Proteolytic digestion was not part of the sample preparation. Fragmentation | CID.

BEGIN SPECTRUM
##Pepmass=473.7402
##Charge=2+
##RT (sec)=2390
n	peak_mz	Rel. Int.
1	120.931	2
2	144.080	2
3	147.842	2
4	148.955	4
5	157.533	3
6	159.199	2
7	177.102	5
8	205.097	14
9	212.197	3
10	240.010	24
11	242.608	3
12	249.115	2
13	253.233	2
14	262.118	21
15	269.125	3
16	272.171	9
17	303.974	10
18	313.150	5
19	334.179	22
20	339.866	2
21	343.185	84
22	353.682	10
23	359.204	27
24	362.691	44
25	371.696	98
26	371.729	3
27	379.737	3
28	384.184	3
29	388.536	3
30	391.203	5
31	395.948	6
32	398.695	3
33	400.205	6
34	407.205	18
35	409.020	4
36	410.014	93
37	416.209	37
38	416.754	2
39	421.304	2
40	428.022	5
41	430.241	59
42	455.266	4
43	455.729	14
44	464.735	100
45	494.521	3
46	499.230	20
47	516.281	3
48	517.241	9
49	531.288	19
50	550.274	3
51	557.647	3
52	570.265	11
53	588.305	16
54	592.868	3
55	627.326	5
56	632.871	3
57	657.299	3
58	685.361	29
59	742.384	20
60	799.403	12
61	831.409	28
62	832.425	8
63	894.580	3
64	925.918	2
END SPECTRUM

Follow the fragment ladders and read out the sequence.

The precursor is at m/z 473.7402, its charge is 2+, and its neutral mass is 945.466 Da.

y series, read from the C-terminus, starting from water plus a proton (19.018):
y2 272.171: +253.153 = a gap, perhaps P + R
y3 359.204: +87.033 = S
y4 430.241: +71.037 = A
y5 531.288: +101.047 = T
y6 588.305: +57.017 = G
y7 685.361: +97.056 = P
y8 742.384: +57.023 = G
y9 799.403: +57.019 = G
How far from the last y ion to MH+? 147.07 = F

Stepping through the b ions from the N-terminus, beginning from a proton (1.007):
b2 205.097: +204.090 = a gap, perhaps F + G
b3 262.118: +57.021 = G
b 517.241: +255.123 = an unread stretch
b 831.409: +314.168 = a gap, perhaps K + W
Remaining mass between the last b ion and MH+ - H2O: 97.05 = P

Joining the ladders at b 831.409 and y 272.171: 156.10 = R

For the matched peptide, FGGPGTASRP, the calculated mass is 945.467 Da.

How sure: almost certain, 99%
Ion assignments: p-18^2 = 464.735; y8^2 = 371.696; y7^2 = 343.185; y4 = 430.241; y8-18^2 = 362.691; b9^2 = 416.209; y7 = 685.361; b9 = 831.409; y3 = 359.204; y7-18^2 = 334.179; b3 = 262.118; b6-18 = 499.230; y8 = 742.384; y5 = 531.288; b9-18^2 = 407.205; y6 = 588.305; b2 = 205.097; y9 = 799.403; b7-18 = 570.265; b6 = 517.241; y2 = 272.171; y9^2 = 400.205; a2 = 177.102; y9-18^2 = 391.203; int GPGT = 313.150; b8-18 = 657.299; int GGPG = 269.125